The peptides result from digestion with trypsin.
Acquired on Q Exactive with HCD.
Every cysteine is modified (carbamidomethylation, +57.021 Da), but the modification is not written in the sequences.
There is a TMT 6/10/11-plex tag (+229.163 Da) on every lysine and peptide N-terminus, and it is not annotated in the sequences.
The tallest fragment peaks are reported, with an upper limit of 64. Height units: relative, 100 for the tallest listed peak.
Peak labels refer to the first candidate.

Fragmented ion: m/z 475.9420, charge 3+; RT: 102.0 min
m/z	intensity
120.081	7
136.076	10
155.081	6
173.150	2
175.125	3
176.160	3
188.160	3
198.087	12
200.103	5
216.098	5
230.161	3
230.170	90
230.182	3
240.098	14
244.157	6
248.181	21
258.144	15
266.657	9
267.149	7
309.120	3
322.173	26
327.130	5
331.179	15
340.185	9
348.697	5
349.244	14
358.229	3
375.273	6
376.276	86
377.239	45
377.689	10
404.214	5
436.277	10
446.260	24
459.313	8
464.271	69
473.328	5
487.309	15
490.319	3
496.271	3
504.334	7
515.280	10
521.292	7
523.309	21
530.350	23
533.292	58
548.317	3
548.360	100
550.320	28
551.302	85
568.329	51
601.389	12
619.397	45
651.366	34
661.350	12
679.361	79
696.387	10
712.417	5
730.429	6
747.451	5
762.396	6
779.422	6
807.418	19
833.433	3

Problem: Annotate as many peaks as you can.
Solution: y1 +K = 376.276 | y3 +AT = 548.360 | y4 +A = 619.397 | y5 +Q = 747.451 | b1 +F = 377.239 | b2 +S = 464.271 | b3 +S = 551.302 | b4 +Q = 679.361 | b5 +Q = 807.418 | y2-18 = 459.313 | y2-18^2 = 230.161 | y3-18 = 530.350 | y4-18 = 601.389 | y5-17 = 730.429 | b2-18 = 446.260 | b3-18 = 533.292 | b4-18 = 661.350 | a1 = 349.244 | a2 = 436.277 | a3 = 523.309 | a4 = 651.366 | a5 = 779.422 | int SQ-18 = 198.087 | int QA = 200.103 | int SQ = 216.098 | immonium F = 120.081 | tag ion = 230.170

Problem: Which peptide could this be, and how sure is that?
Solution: FSSQQAATK
Reliability: very high, 99%

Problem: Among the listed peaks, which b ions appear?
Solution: b1, b2, b3, b4 and b5.

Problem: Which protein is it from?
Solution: PC4 and SFRS1-interacting protein (PSIP1, O75475), residues 92 to 100.

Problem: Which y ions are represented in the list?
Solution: y1, y3, y4 and y5.